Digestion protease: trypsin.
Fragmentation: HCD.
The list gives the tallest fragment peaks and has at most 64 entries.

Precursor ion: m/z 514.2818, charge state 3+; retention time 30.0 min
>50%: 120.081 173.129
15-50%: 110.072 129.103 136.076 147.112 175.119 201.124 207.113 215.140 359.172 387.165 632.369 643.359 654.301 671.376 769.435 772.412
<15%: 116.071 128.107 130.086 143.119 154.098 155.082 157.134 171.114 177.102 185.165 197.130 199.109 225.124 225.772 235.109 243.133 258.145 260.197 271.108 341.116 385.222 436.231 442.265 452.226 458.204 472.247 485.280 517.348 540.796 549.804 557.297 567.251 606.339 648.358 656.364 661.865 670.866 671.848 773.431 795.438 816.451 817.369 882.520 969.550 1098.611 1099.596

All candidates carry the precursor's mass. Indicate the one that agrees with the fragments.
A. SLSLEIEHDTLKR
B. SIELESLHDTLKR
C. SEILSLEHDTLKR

Answer: B, SIELESLHDTLKR. Matched ions (b and y): 9 for A, 13 for B and 10 for C.

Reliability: 99%
Fragment assignments: y1 = 175.119, y4 = 517.348, y5 = 632.369, y6 = 769.435, y6^2 = 385.222, y7 = 882.520, y8 = 969.550, y8^2 = 485.280, y9^2 = 549.804, y10^2 = 606.339, y11^2 = 670.866, b2 = 201.124, b7 = 772.412, y9-H2O^2 = 540.796, y11-H2O^2 = 661.865, a2 = 173.129, imm(H) = 110.072